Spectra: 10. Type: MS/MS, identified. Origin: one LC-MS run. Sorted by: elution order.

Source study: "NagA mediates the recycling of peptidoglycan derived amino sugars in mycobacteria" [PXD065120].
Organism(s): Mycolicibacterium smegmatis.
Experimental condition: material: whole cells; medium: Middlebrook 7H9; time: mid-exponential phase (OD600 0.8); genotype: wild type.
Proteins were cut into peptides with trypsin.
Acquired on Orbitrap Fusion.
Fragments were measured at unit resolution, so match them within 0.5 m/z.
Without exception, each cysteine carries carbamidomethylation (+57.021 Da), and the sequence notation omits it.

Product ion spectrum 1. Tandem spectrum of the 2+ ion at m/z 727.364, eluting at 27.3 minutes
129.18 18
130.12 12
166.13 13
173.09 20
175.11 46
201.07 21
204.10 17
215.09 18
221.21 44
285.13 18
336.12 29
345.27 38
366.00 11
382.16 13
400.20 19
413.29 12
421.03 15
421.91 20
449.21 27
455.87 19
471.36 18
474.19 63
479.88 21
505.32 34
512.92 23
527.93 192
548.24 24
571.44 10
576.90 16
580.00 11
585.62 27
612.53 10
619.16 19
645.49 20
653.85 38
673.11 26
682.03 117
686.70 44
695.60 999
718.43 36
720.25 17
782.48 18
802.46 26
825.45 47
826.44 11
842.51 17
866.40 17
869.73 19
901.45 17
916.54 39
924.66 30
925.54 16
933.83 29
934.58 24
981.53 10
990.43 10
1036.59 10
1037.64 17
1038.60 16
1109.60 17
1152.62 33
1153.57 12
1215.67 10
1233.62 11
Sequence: M(+15.99)HDIVPRDELGR
P(correct): 0.99
Share of listed intensity explained: 21%
Bonds covered: 7 of 11
Observed mass: 1452.713 Da
Peak annotations: y9^2 527.93 | y4 474.19 | y7-17 825.45 | y1 175.11 | y3 345.27 | y11^2 653.85 | p-18^2 718.43 | y10-17 1152.62 | y10^2 585.62 | y7^2 421.91 | y10-17 13C 1153.57 | y7-17 13C 826.44

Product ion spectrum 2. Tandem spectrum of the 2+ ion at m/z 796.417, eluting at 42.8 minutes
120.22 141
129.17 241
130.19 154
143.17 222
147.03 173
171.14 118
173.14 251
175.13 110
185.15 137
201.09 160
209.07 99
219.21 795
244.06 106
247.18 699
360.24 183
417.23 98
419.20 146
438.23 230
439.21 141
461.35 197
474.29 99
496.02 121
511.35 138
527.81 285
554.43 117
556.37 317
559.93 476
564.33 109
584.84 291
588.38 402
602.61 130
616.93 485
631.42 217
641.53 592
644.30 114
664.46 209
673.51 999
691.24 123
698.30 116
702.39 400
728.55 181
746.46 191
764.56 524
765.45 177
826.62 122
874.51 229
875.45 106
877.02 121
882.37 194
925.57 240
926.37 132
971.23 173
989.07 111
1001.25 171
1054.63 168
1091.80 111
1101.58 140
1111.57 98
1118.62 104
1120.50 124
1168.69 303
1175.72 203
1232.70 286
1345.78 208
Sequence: FVLGGPM(+15.99)GDAGLTGRK
P(correct): 0.99
Share of listed intensity explained: 49%
Bonds covered: 10 of 15
Observed mass: 1590.819 Da
Peak annotations: y14^2 673.51 | a2 219.21 | b2 247.18 | y13^2 616.93 | y11^2 559.93 | y12^2 588.38 | y7 702.39 | y5-18 556.37 | y13 or b13 1232.70 | y1-18 129.17 | y9 874.51 | y6 631.42 | y14 1345.78 | y12 1175.72 | y4 461.35 | b3 or y3 360.24 | y1 147.03 | y11-17 1101.58 | y10^2 511.35 | y9 13C 875.45 | y11 1118.62 | b5 474.29 | b4 417.23

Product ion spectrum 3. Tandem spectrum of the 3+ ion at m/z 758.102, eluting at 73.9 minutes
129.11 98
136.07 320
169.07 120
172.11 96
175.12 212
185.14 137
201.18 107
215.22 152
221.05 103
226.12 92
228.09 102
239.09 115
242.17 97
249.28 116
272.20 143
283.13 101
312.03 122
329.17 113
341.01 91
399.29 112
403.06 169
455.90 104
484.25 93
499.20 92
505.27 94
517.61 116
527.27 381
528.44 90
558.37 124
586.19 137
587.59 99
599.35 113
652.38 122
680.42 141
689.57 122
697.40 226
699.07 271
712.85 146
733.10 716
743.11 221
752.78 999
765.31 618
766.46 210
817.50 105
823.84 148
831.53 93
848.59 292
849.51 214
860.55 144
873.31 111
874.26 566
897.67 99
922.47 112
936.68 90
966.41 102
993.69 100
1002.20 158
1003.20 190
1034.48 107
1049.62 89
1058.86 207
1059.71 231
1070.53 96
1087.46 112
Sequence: RIAADIGYPVLVRPSYVLGGR
P(correct): 0.99
Share of listed intensity explained: 24%
Bonds covered: 7 of 20
Observed mass: 2271.284 Da
Peak annotations: b5 527.27 | immonium Y 136.07 | y8 848.59 | b7 697.40 | y1 175.12 | y20^2 1058.86 | y19^2 1002.20 | b13^2 712.85 | b8 860.55 | b7-17 680.42 | a1 129.11 | a2 242.17 | y5-17 484.25 | b5 13C 528.44 | b20^2 or y20-18^2 1049.62

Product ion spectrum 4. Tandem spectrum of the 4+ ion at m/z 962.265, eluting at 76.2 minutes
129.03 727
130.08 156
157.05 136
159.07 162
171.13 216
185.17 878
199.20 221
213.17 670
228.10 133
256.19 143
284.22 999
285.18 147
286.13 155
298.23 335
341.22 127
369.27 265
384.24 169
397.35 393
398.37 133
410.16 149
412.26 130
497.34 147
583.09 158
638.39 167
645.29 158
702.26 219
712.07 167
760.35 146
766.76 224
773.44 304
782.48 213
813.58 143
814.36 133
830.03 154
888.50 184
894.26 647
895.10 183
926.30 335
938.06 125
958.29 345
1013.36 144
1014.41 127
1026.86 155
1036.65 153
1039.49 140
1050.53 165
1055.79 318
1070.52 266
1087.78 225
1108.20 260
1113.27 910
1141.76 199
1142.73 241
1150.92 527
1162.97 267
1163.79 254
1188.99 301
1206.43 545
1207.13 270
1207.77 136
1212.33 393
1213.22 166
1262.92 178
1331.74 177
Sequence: VLALLGDSVTTDHISPAGAIKPGTPAAQYLDANGVERK
P(correct): 0.99
Share of listed intensity explained: 59%
Bonds covered: 17 of 37
Observed mass: 3845.031 Da
Peak annotations: b3 284.22 | y33^3 1113.27 | a2 185.17 | y1-18 129.03 | b2 213.17 | y17^2 894.26 | y24^2 1206.43 | y34^3 1150.92 | b4 397.35 | y36^3 1212.33 | y27^3 926.30 | y31^3 1055.79 | y7 773.44 | b25^2 1207.13 | y23^2 1162.97 | b11 1070.52 | a4 369.27 | y6 702.26 | y8 888.50 | y25^2 1262.92 | y20^2 1050.53 | y10^2 583.09 | y30^3 1026.86 | a3 256.19 | b4 13C 398.37

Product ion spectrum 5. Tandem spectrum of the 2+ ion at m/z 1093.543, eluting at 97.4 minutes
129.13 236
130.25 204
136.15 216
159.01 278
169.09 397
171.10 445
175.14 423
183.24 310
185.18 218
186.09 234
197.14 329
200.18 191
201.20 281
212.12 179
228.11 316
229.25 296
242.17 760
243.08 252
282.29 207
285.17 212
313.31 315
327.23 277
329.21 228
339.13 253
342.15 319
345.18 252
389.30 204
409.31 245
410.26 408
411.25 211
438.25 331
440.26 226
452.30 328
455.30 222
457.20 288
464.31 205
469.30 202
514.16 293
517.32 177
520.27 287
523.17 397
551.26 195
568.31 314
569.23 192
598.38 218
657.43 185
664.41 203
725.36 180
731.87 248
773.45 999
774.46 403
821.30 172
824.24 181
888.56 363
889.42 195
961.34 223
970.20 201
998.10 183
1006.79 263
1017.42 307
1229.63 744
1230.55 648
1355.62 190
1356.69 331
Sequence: LGAVNLGQGFPDEDGPVEMLK
P(correct): 0.90
Share of listed intensity explained: 35%
Bonds covered: 9 of 20
Observed mass: 2185.071 Da
Peak annotations: y7 773.45 | b3 242.17 | y11 1229.63 | y11 13C 1230.55 | b2 171.10 | y7 13C 774.46 | y8 888.56 | b5-17 438.25 | b6 568.31 | y9 1017.42 | y4 520.27 | y1-18 129.13 | b5 455.30 | b6-17 551.26 | y8 13C 889.42 | a8 725.36

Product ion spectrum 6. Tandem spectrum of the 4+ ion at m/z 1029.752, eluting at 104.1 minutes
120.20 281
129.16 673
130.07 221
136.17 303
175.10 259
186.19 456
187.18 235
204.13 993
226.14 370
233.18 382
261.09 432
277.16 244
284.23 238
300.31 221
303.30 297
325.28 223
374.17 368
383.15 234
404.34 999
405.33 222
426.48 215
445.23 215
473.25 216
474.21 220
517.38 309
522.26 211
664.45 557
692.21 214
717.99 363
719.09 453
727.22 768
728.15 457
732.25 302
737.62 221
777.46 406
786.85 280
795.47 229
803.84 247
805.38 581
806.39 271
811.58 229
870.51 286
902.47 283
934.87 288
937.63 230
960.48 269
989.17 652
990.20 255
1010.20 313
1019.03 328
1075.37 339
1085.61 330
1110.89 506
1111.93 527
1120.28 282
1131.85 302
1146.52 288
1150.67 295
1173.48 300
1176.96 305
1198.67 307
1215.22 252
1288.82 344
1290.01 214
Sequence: FEDEFHPELQFDKPYLLAMANAGPGTNGSQFFITVGK
P(correct): 0.90
Share of listed intensity explained: 37%
Bonds covered: 12 of 36
Observed mass: 4114.979 Da
Peak annotations: y4 404.34 | y2 204.13 | y1-18 129.16 | b6 805.38 | y6 664.45 | b18^2 1110.89 | y2-18 186.19 | b3-18 374.17 | b17^2 1075.37 | y5 517.38 | immonium Y 136.17 | y3 303.30 | y32^3 1150.67 | b7 902.47 | immonium F 120.20 | b6 13C 806.39 | b2 277.16 | y7 811.58 | y4 13C 405.33

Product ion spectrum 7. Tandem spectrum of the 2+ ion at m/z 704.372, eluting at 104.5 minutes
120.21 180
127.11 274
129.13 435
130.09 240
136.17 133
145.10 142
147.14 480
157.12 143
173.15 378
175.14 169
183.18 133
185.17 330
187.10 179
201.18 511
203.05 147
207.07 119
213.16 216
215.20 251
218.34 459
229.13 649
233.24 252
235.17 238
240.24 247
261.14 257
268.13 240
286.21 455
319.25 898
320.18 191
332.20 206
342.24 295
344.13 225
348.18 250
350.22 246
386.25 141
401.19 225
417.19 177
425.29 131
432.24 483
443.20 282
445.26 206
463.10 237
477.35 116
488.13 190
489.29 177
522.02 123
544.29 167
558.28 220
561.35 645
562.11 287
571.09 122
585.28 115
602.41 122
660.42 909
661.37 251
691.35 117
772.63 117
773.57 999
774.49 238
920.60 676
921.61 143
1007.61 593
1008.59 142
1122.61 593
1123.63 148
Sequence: GDLDSFLVEITAK
P(correct): 0.99
Share of listed intensity explained: 57%
Bonds covered: 11 of 12
Observed mass: 1406.729 Da
Peak annotations: y7 773.57 | y6 660.42 | y3 319.25 | y8 920.60 | y5 561.35 | y9 1007.61 | y10 1122.61 | y2-17 201.18 | y4 432.24 | y1 147.14 | y2 218.34 | b3 286.21 | y1-18 129.13 | b2 173.15 | y6 13C 661.37 | b3-18 268.13 | y7 13C 774.49 | b4 401.19 | b5 488.13 | immonium F 120.21 | y5-17 544.29 | y10 13C 1123.63 | y8 13C 921.61 | a2 145.10 | y9 13C 1008.59

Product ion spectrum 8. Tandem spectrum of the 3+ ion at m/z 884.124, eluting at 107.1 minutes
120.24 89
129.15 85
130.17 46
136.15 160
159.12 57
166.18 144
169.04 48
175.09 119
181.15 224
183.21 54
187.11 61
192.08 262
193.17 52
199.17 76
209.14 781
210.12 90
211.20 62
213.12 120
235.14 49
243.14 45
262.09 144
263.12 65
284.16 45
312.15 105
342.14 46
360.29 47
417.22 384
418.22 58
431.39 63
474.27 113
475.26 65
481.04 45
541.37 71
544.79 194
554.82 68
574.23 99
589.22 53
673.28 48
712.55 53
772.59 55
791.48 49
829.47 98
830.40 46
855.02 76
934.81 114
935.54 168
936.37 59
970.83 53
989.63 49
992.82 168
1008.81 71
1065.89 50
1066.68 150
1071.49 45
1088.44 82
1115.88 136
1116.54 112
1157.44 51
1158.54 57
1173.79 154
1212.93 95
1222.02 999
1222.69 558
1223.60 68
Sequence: AHPDVFDVLLQVLDEGRLTDGQGR
P(correct): 0.90
Share of listed intensity explained: 45%
Bonds covered: 9 of 23
Observed mass: 2649.350 Da
Peak annotations: y22^2 1222.02 | b2 209.14 | y4 417.22 | a2 181.15 | y10^2 544.79 | y18^2 992.82 | y20^2 1115.88 | y1 175.09 | y17^2 934.81 | immonium F 120.24 | y10 1088.44 | y4 13C 418.22 | y14^2 772.59 | y3 360.29 | y3-18 342.14 | y10-17 1071.49

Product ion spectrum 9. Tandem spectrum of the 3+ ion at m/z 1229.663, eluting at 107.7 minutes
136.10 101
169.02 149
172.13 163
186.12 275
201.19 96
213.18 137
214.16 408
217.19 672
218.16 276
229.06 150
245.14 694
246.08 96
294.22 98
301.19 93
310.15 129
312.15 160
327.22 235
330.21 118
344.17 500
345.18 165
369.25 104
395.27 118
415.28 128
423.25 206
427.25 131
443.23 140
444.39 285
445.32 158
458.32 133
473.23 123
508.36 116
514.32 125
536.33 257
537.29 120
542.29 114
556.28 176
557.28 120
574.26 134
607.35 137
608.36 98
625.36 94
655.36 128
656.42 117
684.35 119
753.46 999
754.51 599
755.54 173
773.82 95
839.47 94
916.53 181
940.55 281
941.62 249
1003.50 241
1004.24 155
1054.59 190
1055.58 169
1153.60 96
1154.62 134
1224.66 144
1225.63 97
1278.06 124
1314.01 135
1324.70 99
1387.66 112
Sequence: GKLGSEPAVVALIAEGENDAVPFVVAVNPAAQDLGLR
P(correct): 0.90
Share of listed intensity explained: 18%
Bonds covered: 8 of 36
Observed mass: 3685.967 Da
Peak annotations: y9 940.55 | b2 186.12 | y3-18 327.22 | y10 1054.59 | y5-17 556.28 | b2-17 169.02 | y12 1224.66 | b5 443.23 | y4 458.32 | a5 415.28 | y6-17 684.35 | y12 13C 1225.63 | y11 1153.60 | b9 839.47

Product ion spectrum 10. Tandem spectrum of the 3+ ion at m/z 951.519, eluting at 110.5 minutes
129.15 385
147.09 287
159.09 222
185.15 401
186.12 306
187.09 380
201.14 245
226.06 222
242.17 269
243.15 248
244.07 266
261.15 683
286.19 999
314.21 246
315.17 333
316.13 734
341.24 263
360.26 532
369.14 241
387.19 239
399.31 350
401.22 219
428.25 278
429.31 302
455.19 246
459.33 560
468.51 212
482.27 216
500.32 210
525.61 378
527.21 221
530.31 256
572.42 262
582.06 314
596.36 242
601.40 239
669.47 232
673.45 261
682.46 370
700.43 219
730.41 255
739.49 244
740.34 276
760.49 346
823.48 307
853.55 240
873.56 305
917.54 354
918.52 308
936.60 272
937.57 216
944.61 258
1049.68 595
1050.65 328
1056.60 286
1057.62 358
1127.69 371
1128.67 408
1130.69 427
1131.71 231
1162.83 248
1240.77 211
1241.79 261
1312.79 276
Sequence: DGLLQPGATILEPTSGNTGISLAMAALLK
P(correct): 0.90
Share of listed intensity explained: 21%
Bonds covered: 7 of 28
Observed mass: 2851.535 Da
Peak annotations: b3 286.19 | y9^2 459.33 | y1-18 129.15 | y9 917.54 | b4 399.31 | y1 147.09 | y2-18 242.17 | a6 596.36 | b9 853.55 | b5 527.21 | y7-17 700.43 | b26^2 1240.77